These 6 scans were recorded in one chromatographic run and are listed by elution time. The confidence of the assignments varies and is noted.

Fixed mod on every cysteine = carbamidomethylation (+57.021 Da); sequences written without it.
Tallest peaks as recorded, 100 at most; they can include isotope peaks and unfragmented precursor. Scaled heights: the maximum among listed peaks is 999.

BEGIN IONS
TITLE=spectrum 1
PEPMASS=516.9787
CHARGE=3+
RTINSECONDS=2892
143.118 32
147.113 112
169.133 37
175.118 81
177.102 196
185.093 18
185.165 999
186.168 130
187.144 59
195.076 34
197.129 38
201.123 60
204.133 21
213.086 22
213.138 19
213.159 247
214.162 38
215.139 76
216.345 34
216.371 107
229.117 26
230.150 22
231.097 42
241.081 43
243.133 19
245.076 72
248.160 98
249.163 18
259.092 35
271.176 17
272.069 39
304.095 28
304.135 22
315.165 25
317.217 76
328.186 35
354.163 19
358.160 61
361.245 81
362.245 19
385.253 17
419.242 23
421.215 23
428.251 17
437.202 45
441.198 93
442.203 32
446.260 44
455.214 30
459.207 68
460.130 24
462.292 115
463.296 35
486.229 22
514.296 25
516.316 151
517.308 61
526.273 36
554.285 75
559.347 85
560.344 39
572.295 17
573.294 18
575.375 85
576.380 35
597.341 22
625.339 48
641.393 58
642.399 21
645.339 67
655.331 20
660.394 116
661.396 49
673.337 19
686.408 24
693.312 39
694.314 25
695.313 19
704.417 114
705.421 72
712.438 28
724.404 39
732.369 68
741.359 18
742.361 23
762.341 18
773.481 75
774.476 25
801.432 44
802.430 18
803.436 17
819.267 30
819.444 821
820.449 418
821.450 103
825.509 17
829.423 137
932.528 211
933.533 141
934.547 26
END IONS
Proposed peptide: RTPNGVVLAPVQLGK
Confidence in the match: probable, 90%
Chemical formula: C69H121N21O19
Observed mass: 1547.914 Da
Peaks accounted for: y1 at 147.113, y3 at 317.217, y6 at 641.393, b6 at 625.339, b9-NH3^2 at 446.260, b7 at 724.404, b5 at 526.273, y7 at 712.438, b8^2 at 419.242, a6 at 597.341, y2 at 204.133, y6 13C at 642.399, y4-NH3 at 428.251, y8 at 825.509

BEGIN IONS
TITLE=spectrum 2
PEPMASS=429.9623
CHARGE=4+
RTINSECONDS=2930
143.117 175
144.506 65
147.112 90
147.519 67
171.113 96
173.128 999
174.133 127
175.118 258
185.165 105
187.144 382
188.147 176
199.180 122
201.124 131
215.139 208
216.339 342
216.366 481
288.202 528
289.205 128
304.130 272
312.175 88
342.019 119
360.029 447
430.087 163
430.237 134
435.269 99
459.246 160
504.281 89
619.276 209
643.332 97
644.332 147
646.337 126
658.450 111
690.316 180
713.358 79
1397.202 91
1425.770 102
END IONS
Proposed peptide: SLELGHGGLYACFHR
Confidence in the match: probable, 90%
Chemical formula: C76H113N23O21S
Observed mass: 1715.820 Da
Peaks accounted for: a2 at 173.128, y1 at 175.118, y4 at 619.276, y5 at 690.316, y3 at 459.246, b2 at 201.124, a2 13C at 174.133, y2 at 312.175

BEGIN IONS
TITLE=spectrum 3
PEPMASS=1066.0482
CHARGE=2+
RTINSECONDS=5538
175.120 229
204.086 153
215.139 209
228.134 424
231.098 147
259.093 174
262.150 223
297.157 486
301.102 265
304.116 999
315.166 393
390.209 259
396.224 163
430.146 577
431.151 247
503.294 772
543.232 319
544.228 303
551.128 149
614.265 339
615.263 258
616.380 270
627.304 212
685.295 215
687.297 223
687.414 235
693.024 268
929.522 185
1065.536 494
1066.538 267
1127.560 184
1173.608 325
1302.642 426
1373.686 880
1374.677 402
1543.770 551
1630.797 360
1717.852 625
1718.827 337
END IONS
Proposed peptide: INSVSSGLAEEDLEAILQSR
Confidence in the match: confident, 99%
Chemical formula: C89H151N25O35
Observed mass: 2130.082 Da
Peaks accounted for: y12 at 1373.686, y4 at 503.294, y16 at 1717.852, y14 at 1543.770, b3-H2O at 297.157, y11 at 1302.642, b2 at 228.134, b3 at 315.166, y10 at 1173.608, y5 at 616.380, y3 at 390.209, y6 at 687.414, y1 at 175.120, y2 at 262.150, b7-H2O at 627.304, EE internal at 259.093, b4-H2O at 396.224, EE-CO internal at 231.098

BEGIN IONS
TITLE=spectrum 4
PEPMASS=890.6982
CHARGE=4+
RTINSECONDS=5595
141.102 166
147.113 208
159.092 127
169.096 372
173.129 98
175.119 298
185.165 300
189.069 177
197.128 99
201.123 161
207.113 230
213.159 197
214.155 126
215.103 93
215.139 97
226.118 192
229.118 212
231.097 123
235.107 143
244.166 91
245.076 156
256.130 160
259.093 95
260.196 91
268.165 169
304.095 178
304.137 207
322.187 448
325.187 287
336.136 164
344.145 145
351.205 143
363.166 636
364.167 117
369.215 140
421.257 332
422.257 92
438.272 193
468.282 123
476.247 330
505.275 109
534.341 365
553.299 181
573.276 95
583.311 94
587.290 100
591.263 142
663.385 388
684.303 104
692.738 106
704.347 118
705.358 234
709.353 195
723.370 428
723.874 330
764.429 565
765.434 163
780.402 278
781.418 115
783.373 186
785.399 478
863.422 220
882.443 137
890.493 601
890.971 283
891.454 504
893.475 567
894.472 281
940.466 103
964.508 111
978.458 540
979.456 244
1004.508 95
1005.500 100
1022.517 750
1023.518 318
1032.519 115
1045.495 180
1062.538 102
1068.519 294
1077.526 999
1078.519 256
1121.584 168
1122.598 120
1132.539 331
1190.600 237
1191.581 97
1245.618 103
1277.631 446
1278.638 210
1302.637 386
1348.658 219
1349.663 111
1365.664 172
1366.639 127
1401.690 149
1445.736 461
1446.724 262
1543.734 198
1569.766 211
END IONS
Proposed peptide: SFQLPGERFPQQQPQVIDVDEVEETEIVFR
Confidence in the match: probable, 90%
Chemical formula: C159H243N41O52
Observed mass: 3558.764 Da
Peaks accounted for: y8 at 1022.517, b3 at 363.166, y7 at 893.475, y6 at 764.429, y2 at 322.187, y5 at 663.385, y4 at 534.341, y3 at 421.257, b4 at 476.247, y8 13C at 1023.518, y1 at 175.119, PQV internal at 325.187, y7 13C at 894.472, a2 at 207.113, PQVI internal at 438.272, PQVID internal at 553.299, y11 at 1365.664, LPG internal at 268.165, y9 at 1121.584, y6 13C at 765.434, VDE internal at 344.145, b2 at 235.107, b3 13C at 364.167, b9 at 1062.538, PGERF internal at 587.290, y8-NH3 at 1005.500, y8-H2O at 1004.508, y3 13C at 422.257
Looks chimeric with: VLPAVGISYVVYENMK, charge 2, m/z 891.47; its peaks: y1 at 147.113, b2 at 213.159, y5 at 684.303, y6 at 783.373, y7 at 882.443, y9 at 1132.539, y10 at 1245.618, y11 at 1302.637

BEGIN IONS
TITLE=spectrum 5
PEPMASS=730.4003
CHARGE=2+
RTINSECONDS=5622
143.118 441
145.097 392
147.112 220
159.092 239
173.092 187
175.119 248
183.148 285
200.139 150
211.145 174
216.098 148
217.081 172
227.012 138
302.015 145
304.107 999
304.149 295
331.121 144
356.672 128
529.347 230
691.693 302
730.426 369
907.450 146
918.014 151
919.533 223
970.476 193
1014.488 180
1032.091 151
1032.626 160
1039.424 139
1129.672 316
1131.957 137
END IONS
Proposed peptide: GGTDPLYNIGALLR
Confidence in the match: probable, 90%
Chemical formula: C65H106N18O20
Observed mass: 1458.786 Da
Peaks accounted for: y10 at 1129.672, y1 at 175.119, y5 at 529.347, y8 at 919.533, b10-H2O at 970.476, y9 at 1032.626, b3 at 216.098, b4 at 331.121

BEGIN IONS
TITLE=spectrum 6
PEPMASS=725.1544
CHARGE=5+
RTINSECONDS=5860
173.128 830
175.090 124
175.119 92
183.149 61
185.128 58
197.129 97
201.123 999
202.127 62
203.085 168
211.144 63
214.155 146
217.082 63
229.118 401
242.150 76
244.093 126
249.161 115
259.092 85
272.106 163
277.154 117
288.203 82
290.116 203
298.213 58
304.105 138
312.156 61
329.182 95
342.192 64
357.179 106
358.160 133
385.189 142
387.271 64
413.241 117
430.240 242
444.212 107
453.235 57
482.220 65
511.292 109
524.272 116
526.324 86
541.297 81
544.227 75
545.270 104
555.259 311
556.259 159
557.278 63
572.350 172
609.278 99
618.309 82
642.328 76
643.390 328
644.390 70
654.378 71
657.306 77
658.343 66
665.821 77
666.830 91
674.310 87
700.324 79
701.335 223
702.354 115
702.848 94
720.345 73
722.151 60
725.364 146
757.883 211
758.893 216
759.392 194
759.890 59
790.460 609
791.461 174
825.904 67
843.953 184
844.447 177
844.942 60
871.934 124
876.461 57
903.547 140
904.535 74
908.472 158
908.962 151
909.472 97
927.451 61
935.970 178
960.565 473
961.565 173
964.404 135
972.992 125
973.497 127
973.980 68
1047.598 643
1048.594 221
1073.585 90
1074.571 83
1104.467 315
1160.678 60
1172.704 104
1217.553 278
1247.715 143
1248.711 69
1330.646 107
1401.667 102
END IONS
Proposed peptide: QLSEGWRPCEVLMSNALAHLSGLKEDFAFCR
Confidence in the match: possible, 60%
Observed mass: 3620.736 Da
Peaks accounted for: y16-H2O^2 at 908.962, a2 at 214.155, b3 at 329.182, y1 at 175.119, y5 at 700.324, b2 at 242.150, y14^2 at 825.904, y3 at 482.220, b3-NH3 at 312.156
Looks chimeric with: DLEEGILALM[Oxidation]RELEDGTPR, charge 3, m/z 725.03; its peaks: b2 at 229.118, b3 at 358.160, y4 at 430.240, b5 at 544.227, y5 at 545.270, b6 at 657.306, y6 at 674.310

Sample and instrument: Species sampled: Bos taurus. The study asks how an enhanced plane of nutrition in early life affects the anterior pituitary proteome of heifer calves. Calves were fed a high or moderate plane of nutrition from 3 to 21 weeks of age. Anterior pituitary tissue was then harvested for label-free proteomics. Frozen pituitary tissue was bead-homogenised and the protein extracted, then digested with the PreOmics iST kit. Label-free LC-MS/MS used an M-Class UPLC coupled to a Q Exactive HF-X in random order. Proteins were quantified with MaxQuant. Experimental condition: material: anterior pituitary; time: 21 weeks of age. Protease for the digest: trypsin. The fragments were produced by HCD.